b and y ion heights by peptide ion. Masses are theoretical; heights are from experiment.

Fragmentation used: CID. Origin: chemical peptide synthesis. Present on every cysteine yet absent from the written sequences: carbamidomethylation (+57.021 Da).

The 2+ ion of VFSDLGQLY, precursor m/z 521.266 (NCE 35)
  182.081: 54% "y1"
  247.144: 6% "b2"
  295.165: 44% "y2"
  334.176: 5% "b3"
  423.224: 13% "y3"
  449.203: 18% "b4"
  480.245: 79% "y4"
  562.287: 84% "b5"
  593.329: 16% "y5"
  619.309: 14% "b6"
  708.356: 6% "y6"
  747.367: 44% "b7"
  795.388: 5% "y7"
  860.451: 100% "b8"

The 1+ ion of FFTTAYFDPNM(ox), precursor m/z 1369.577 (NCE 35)
  492.176: 17% "y4"
  497.239: 2% "b4"
  568.277: 7% "b5"
  639.244: 16% "y5"
  731.340: 14% "b6"
  802.308: 24% "y6"
  873.345: 9% "y7"
  878.408: 12% "b7"
  974.392: 10% "y8"
  993.435: 100% "b8"
  1075.440: 11% "y9"
  1090.488: 4% "b9"
  1204.531: 27% "b10"
  1222.509: 2% "y10"

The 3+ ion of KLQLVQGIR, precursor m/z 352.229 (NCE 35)
  175.119: 4% "y1"
  237.145: 20% "y4^2+"
  242.186: 3% "b2"
  286.679: 5% "y5^2+"
  288.203: 4% "y2"
  291.702: 82% "b5^2+"
  343.221: 8% "y6^2+"
  345.224: 44% "y3"
  370.245: 7% "b3"
  384.242: 4% "b7^2+"
  407.251: 2% "y7^2+"
  440.784: 1% "b8^2+"
  463.793: 7% "y8^2+"
  473.283: 100% "y4"
  483.329: 55% "b4"
  582.397: 23% "b5"

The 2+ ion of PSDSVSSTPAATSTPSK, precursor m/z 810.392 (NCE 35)
  300.119: 18% "b3"
  331.198: 14% "y3"
  387.151: 9% "b4"
  432.245: 5% "y4"
  480.753: 2% "y10^2+"
  486.219: 18% "b5"
  519.277: 8% "y5"
  524.269: 1% "y11^2+"
  567.786: 2% "y12^2+"
  573.251: 10% "b6"
  617.320: 1% "y13^2+"
  620.325: 20% "y6"
  660.284: 8% "b7"
  691.362: 12% "y7"
  718.349: 4% "y15^2+"
  761.331: 27% "b8"
  762.399: 14% "y8"
  858.384: 2% "b9"
  859.452: 100% "y9"
  929.421: 6% "b10"
  960.500: 29% "y10"
  1000.458: 4% "b11"
  1047.532: 33% "y11"
  1101.506: 4% "b12"
  1134.564: 100% "y12"
  1188.538: 2% "b13"
  1233.632: 11% "y13"
  1289.586: 8% "b14"
  1320.664: 7% "y14"
  1435.691: 4% "y15"
  1473.670: 2% "b16"
  1522.723: 2% "y16"

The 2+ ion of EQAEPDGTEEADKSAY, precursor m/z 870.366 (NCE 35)
  253.118: 1% "y2"
  258.108: 2% "b2"
  329.146: 7% "b3"
  340.150: 3% "y3"
  458.188: 6% "b4"
  468.245: 10% "y4"
  583.272: 14% "y5"
  641.775: 5% "y12^2+"
  654.309: 14% "y6"
  670.268: 1% "b6"
  700.794: 2% "b13^2+"
  706.297: 4% "y13^2+"
  727.289: 4% "b7"
  741.815: 22% "y14^2+"
  744.310: 22% "b14^2+"
  779.829: 100% "b15^2+"
  783.352: 12% "y7"
  805.844: 1% "y15^2+"
  828.337: 1% "b8"
  912.395: 1% "y8"
  957.380: 7% "b9"
  1013.442: 1% "y9"
  1070.464: 1% "y10"
  1086.422: 9% "b10"
  1157.459: 7% "b11"
  1272.486: 10% "b12"
  1282.543: 31% "y12"
  1400.581: 8% "b13"
  1482.623: 1% "y14"
  1487.613: 4% "b14"

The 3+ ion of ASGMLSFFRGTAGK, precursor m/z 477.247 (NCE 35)
  159.076: 5% "b2"
  347.138: 3% "b4"
  368.709: 1% "y7^2+"
  442.243: 4% "y8^2+"
  460.222: 3% "b5"
  485.759: 14% "y9^2+"
  542.301: 17% "y10^2+"
  607.821: 7% "y11^2+"
  636.332: 100% "y12^2+"
  679.848: 18% "y13^2+"

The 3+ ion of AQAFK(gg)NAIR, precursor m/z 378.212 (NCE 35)
  175.119: 4% "y1"
  200.103: 24% "b2"
  237.145: 2% "y4^2+"
  271.140: 10% "b3"
  288.203: 24% "y2"
  330.677: 9% "b5^2+"
  358.214: 14% "y5^2+"
  359.240: 31% "y3"
  418.208: 6% "b4"
  423.217: 12% "b7^2+"
  431.748: 22% "y6^2+"
  467.267: 100% "y7^2+"
  473.283: 18% "y4"
  531.296: 4% "y8^2+"
  715.421: 1% "y5"

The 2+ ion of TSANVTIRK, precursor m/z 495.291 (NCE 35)
  147.113: 3% "y1"
  189.087: 11% "b2"
  260.124: 2% "b3"
  303.214: 16% "y2"
  308.711: 1% "y5^2+"
  365.732: 16% "y6^2+"
  374.167: 14% "b4"
  401.251: 100% "y7^2+"
  416.298: 19% "y3"
  422.238: 5% "b8^2+"
  444.767: 54% "y8^2+"
  473.235: 51% "b5"
  517.346: 99% "y4"
  574.283: 4% "b6"
  616.414: 37% "y5"
  687.367: 2% "b7"
  730.457: 43% "y6"
  801.494: 32% "y7"
  843.468: 17% "b8"
  888.526: 2% "y8"

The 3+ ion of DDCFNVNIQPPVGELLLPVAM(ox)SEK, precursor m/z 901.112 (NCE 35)
  510.223: 1% "y4"
  581.260: 2% "y5"
  652.203: 2% "b5"
  680.328: 1% "y6"
  701.387: 1% "y13^2+"
  749.913: 3% "y14^2+"
  751.272: 15% "b6"
  777.381: 36% "y7"
  798.439: 100% "y15^2+"
  862.469: 33% "y16^2+"
  865.315: 7% "b7"
  890.465: 8% "y8"
  919.011: 2% "y17^2+"
  976.032: 35% "y18^2+"
  978.399: 16% "b8"
  1003.549: 5% "y9"
  1025.566: 2% "y19^2+"
  1082.588: 2% "y20^2+"
  1106.457: 27% "b9"
  1116.633: 2% "y10"
  1156.122: 2% "y21^2+"
  1302.697: 1% "y12"

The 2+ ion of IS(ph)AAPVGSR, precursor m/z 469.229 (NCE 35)
  175.119: 2% "y1"
  258.150: 4% "y5^2+"
  262.151: 1% "y2"
  281.090: 9% "b2"
  293.669: 2% "y6^2+"
  319.172: 10% "y3"
  329.188: 1% "y7^2+"
  352.127: 6% "b3"
  412.687: 6% "y8^2+"
  418.241: 4% "y4"
  423.164: 59% "b4"
  515.294: 100% "y5"
  586.331: 15% "y6"
  619.285: 4% "b6"
  657.368: 22% "y7"
  824.366: 9% "y8"

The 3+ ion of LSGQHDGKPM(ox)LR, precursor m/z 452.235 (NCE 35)
  175.119: 1% "y1"
  201.123: 8% "b2"
  266.649: 5% "y4^2+"
  359.207: 43% "y6^2+"
  386.203: 28% "b4"
  412.206: 8% "b8^2+"
  416.721: 7% "y7^2+"
  435.238: 6% "y3"
  485.250: 20% "y8^2+"
  523.262: 2% "b5"
  532.291: 26% "y4"
  534.251: 1% "b10^2+"
  549.280: 4% "y9^2+"
  577.790: 48% "y10^2+"
  590.793: 2% "b11^2+"
  621.306: 100% "y11^2+"
  638.289: 19% "b6"
  717.408: 3% "y6"
  823.406: 2% "b8"

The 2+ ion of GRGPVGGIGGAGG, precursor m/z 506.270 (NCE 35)
  204.098: 5% "y3"
  214.130: 2% "b2"
  261.119: 8% "y4"
  271.151: 2% "b3"
  318.141: 26% "y5"
  404.725: 6% "b10^2+"
  431.225: 55% "y6"
  440.243: 100% "b11^2+"
  467.272: 40% "b5"
  468.754: 56% "b12^2+"
  477.759: 2% "y12^2+"
  488.246: 17% "y7"
  524.294: 9% "b6"
  545.268: 30% "y8"
  581.315: 6% "b7"
  644.336: 1% "y9"
  694.399: 50% "b8"
  741.389: 2% "y10"
  751.421: 18% "b9"
  798.410: 7% "y11"
  808.442: 14% "b10"
  879.480: 12% "b11"